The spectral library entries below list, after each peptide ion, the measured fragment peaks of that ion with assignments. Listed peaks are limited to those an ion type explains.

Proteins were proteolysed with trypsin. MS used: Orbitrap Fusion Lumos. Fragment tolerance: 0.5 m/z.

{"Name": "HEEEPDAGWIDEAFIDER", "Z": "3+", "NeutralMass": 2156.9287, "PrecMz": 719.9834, "mzs": [159.07,175.09,304.23,401.24,419.19,525.25,532.29,640.44,662.28,679.36,737.37,750.42,808.38,847.37,865.36,879.47,976.52,994.52,1033.50,1051.47,1107.57,1164.64], "intensities": [154,73,190,132,88,182,125,73,50,303,139,287,168,98,746,286,56,1000,60,639,392,76], "assignment": ["Imm-W","y1","y2","y3-H2O","y3","b4","y4","b11 2+","y5-NH3","y5","b6","y6","b7","b8-H2O","b8","y7","y8-H2O","y8","b9-H2O","b9","y9","b10"]}
Certainty: 99%

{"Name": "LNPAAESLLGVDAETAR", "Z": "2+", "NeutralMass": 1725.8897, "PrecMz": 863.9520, "mzs": [547.37,662.43,743.40,750.21,761.47,807.44,818.45,891.48,931.49,1044.55,1113.65,1131.63,1242.68,1260.77,1331.77,1402.81,1499.84], "intensities": [167,184,108,317,202,93,1000,85,614,414,74,562,78,467,490,168,225], "assignment": ["y5","y6","y7-H2O","y15 2+","y7","y16 2+","y8","b9-H2O","y9","y10","y11-H2O","y11","y12-H2O","y12","y13","y14","y15"]}
Certainty: 99%